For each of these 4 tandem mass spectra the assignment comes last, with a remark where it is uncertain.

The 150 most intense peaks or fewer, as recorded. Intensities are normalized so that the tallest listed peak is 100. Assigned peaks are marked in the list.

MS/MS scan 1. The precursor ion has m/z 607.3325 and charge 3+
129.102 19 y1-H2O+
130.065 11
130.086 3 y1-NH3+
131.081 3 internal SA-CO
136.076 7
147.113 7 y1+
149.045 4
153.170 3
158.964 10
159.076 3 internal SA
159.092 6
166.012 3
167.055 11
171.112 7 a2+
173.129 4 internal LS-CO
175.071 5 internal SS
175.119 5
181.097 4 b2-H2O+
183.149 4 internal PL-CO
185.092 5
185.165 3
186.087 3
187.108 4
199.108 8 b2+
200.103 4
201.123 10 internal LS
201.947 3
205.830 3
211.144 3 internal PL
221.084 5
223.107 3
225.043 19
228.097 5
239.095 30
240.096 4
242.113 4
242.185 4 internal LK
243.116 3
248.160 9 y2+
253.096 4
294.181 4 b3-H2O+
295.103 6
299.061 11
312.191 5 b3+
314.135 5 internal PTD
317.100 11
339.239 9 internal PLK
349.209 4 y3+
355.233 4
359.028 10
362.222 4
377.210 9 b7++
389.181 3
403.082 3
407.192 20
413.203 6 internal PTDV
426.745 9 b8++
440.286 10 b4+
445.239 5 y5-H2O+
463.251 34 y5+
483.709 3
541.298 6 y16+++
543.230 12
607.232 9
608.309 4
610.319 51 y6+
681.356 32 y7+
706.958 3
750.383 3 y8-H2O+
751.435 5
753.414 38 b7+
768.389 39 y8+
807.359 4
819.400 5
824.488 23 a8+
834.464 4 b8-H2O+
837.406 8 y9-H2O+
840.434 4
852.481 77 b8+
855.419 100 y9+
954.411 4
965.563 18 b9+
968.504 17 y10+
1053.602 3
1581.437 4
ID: TPLKPTDVLSSAFGGTTK
Conf.: 0.99
Elemental formula: C81H134N20O27
Precursor mass error: +1.6 ppm
Intensity explained: 67%
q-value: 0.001
Organism: Nitrososphaera viennensis

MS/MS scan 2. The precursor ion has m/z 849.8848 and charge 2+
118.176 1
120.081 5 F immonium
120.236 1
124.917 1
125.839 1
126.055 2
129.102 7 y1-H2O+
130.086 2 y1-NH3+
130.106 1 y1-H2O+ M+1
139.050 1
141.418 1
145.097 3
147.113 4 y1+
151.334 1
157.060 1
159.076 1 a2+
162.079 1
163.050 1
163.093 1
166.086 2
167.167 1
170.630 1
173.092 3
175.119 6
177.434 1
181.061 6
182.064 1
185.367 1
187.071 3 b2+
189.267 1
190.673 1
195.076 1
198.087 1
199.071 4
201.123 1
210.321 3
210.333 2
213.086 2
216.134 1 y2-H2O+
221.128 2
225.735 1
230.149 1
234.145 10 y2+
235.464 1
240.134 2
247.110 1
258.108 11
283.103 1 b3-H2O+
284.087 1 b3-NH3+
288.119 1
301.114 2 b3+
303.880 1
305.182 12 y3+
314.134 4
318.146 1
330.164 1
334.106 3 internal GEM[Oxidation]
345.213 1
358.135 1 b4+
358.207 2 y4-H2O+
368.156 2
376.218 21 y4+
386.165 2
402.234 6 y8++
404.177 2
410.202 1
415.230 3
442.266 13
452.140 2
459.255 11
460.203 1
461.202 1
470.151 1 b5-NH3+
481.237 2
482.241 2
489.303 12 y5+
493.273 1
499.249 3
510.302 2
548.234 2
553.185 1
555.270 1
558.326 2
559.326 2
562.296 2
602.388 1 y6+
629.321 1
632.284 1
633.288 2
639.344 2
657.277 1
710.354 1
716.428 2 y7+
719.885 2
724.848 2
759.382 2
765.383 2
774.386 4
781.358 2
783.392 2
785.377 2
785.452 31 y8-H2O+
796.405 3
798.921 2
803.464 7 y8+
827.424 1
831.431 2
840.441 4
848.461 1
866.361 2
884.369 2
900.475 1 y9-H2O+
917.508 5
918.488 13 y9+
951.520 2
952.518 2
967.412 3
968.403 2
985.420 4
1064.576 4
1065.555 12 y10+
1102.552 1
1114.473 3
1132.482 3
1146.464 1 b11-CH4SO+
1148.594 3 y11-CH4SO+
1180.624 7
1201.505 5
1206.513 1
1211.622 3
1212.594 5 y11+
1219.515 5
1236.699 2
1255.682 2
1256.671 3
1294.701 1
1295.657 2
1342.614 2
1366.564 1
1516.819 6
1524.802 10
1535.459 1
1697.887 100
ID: ADNGEM[Oxidation]FN[Deamidated]SNIIAASK
Conf.: 0.98
Elemental formula: C70H111N19O28S
Precursor mass error: -1.0 ppm
Intensity explained: 32%
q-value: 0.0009
Organism: Nitrososphaera viennensis

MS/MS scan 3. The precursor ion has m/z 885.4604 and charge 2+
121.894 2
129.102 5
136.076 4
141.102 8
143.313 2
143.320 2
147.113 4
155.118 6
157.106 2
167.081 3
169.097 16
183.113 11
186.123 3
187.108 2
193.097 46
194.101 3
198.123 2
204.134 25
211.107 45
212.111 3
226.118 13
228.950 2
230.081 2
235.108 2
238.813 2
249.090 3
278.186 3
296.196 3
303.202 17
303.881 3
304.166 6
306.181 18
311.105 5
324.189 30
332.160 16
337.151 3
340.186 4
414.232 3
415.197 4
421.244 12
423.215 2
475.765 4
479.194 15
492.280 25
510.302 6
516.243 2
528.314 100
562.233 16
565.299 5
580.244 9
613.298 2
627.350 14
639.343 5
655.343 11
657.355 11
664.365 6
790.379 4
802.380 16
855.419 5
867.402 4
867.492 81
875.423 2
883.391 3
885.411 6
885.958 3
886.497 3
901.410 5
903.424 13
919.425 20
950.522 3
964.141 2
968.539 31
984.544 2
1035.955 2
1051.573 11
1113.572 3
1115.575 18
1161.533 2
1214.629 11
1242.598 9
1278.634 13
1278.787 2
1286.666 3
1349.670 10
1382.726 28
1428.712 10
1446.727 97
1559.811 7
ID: not identified

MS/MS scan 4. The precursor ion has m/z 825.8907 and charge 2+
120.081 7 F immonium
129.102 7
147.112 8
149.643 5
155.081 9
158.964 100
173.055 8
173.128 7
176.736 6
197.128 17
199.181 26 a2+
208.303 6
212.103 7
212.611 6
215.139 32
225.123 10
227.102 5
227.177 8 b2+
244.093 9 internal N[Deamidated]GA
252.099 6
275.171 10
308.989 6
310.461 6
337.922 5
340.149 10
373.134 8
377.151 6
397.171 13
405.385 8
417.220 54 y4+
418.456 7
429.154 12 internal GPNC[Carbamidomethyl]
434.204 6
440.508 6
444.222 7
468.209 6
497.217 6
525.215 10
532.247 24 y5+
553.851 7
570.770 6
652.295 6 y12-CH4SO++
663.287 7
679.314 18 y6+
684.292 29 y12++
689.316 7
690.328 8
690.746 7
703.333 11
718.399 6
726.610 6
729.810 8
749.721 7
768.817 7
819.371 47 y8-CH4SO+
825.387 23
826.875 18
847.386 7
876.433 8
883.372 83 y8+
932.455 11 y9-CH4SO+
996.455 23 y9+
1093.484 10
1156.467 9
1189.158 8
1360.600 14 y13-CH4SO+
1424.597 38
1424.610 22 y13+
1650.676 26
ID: IIGPNC[Carbamidomethyl]IGM[Oxidation]FN[Deamidated]GANR
Conf.: 0.99
Elemental formula: C69H111N21O22S2
Precursor mass error: +0.9 ppm
Intensity explained: 40%
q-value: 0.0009
Organism: Nitrososphaera viennensis

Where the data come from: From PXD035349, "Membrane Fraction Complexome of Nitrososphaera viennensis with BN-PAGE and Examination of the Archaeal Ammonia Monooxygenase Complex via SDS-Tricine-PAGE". The origin of the sample is Nitrososphaera viennensis EN76. Membrane fractions were isolated by ultracentrifugation, solubilised with DDM and separated by 3-12% BN-PAGE or 15% SDS-Tricine-PAGE. Gel bands were reduced, alkylated and digested with trypsin, chymotrypsin or GluC, then desalted on C18 StageTips. Analysis by nanoLC-MS/MS on a Q Exactive HF-X with HCD. Enzyme used for proteolysis: trypsin. The software merged each recognised isotope cluster into one peak at charge 1.